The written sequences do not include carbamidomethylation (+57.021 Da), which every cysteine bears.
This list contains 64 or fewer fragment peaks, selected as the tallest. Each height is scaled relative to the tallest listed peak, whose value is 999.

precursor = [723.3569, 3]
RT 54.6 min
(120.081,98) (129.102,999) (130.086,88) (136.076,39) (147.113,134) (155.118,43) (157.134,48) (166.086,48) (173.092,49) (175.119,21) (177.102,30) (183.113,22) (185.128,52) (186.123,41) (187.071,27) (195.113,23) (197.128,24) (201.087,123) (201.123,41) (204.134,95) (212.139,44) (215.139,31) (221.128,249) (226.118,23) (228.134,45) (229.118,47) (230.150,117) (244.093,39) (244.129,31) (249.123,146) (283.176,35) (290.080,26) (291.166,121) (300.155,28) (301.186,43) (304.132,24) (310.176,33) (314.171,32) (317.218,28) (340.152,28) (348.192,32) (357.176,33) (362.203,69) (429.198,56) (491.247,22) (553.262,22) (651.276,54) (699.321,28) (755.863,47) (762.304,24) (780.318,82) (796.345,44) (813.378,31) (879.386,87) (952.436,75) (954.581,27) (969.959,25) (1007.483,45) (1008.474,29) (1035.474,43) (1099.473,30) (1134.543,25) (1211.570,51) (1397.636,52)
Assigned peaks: 120.081 is Imm-F, 129.102 is y1-H2O, 130.086 is y1-NH3, 147.113 is y1, 173.092 is y4-NH3²⁺, 186.123 is y2-H2O, 204.134 is y2, 212.139 is b2-H2O, 230.150 is b2, 244.093 is internal GEG, 283.176 is b3-H2O, 291.166 is y3, 300.155 is internal LGE, 301.186 is b3, 314.171 is internal AEI, 357.176 is internal LGEG, 362.203 is y4, 429.198 is internal AEID, 491.247 is y5, 651.276 is y6, 699.321 is y13²⁺, 755.863 is y14²⁺, 762.304 is y7-H2O, 780.318 is y7, 813.378 is y15²⁺, 879.386 is y8, 969.959 is y18²⁺, 1007.483 is y9, 1211.570 is y11, 1397.636 is y13
Proposed sequence: TKAEIDLGEGFKVECEASGK (prob. 99%)
Intensity explained: 63%
Cleavages seen: 15 of 19

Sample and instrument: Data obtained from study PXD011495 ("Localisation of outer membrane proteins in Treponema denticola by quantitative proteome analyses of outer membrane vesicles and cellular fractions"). Sample source (organism): Treponema denticola ATCC 35405. Sample conditions: strain: ATCC 35405. Digestion protease: trypsin. MS instrument: Q Exactive.